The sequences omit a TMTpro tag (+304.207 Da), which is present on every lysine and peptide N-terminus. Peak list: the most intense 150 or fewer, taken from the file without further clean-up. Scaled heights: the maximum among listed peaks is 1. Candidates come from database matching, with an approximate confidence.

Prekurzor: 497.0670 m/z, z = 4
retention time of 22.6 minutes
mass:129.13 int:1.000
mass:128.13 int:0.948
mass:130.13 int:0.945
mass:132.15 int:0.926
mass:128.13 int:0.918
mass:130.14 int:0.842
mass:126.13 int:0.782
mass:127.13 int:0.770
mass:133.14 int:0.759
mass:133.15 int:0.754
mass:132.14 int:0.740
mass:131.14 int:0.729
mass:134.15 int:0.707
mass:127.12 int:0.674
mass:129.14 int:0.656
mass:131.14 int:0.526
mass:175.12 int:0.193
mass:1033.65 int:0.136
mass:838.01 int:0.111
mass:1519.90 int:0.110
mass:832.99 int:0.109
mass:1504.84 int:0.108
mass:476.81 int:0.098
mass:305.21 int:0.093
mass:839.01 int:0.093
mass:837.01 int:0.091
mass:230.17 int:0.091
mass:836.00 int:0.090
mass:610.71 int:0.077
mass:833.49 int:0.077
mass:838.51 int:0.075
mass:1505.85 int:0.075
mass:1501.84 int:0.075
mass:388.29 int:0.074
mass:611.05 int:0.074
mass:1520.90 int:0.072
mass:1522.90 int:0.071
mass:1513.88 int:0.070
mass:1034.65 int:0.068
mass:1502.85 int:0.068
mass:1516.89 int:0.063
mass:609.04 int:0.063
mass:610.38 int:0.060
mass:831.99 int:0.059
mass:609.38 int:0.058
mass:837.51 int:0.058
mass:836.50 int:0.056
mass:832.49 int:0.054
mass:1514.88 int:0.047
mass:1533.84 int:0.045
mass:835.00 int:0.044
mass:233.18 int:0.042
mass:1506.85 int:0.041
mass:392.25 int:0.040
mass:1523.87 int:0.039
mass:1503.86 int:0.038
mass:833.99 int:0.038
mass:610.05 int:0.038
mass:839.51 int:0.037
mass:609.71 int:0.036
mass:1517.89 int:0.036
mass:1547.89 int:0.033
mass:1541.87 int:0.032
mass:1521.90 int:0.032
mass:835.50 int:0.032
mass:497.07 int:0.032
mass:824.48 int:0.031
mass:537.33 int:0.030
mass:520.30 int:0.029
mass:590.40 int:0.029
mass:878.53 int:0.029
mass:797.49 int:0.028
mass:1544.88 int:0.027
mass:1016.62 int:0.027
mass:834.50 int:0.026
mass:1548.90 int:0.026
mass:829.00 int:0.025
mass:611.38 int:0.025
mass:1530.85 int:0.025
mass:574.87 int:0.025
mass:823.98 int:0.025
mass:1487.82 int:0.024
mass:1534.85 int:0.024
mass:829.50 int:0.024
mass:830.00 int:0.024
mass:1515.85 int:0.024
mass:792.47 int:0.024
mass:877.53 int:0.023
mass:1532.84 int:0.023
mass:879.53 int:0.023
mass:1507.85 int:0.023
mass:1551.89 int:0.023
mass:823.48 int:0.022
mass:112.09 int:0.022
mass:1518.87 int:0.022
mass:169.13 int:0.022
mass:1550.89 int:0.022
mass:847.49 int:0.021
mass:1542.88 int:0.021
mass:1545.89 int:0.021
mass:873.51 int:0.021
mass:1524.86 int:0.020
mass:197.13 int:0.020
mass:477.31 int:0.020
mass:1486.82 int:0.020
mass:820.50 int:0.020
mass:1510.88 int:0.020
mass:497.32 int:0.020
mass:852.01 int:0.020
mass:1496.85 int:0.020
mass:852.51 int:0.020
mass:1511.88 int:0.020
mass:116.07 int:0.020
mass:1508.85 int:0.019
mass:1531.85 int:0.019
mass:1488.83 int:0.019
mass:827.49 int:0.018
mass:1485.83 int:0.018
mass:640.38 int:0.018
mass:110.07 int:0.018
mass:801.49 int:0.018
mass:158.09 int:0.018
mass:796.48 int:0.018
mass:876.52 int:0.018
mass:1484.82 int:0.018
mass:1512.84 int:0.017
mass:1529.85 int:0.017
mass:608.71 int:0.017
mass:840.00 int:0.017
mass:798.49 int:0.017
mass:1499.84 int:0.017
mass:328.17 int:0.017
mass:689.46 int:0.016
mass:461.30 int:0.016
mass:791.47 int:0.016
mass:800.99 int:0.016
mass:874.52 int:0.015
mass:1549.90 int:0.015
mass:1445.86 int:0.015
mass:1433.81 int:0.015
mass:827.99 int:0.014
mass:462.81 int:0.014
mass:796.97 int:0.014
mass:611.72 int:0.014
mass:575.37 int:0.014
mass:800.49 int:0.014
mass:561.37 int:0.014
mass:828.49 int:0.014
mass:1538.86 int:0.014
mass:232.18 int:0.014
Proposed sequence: SQKPVMVKR
Confidence in the match: 99%
Modifications: only the fixed ones
Chemical formula: C70[13C]21H160N18[15N]6O21S
Precursor error: -2.4 ppm
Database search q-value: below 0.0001
Organism: Homo sapiens
Measured neutral mass: 1984.239 Da
Marked peaks: 175.12 = y1+; 1033.65 = y6+; 392.25 = b1+; 520.30 = b2+; 476.81 = b3++; 574.87 = b5++; 640.38 = b6++; 158.09 = y1-NH3+; 590.40 = y2-NH3+; 689.46 = y3-NH3+; 820.50 = y4-NH3+; 1016.62 = y6-NH3+; 497.07 = precursor++++; 112.09 = R-NH3 immonium; 305.21 = tag ion; 126.13 = tag reporter; 127.12 = tag reporter; 127.13 = tag reporter; 128.13 = tag reporter; 128.13 = tag reporter; 129.13 = tag reporter; 129.14 = tag reporter; 130.13 = tag reporter; 130.14 = tag reporter; 131.14 = tag reporter; 131.14 = tag reporter; 132.14 = tag reporter; 132.15 = tag reporter; 133.14 = tag reporter; 133.15 = tag reporter; 134.15 = tag reporter; 477.31 = b3++ isotope; 497.32 = precursor++++ isotope; 575.37 = b5++ isotope; 1034.65 = y6+ isotope

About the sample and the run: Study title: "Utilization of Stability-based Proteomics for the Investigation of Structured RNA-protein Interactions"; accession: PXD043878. The origin of the sample is Homo sapiens. Sample conditions: strain: LNCaP; material: nuclear lysate. Digestion enzyme: trypsin. Fragmentation was carried out by HCD, with Orbitrap Exploris 480 as the instrument.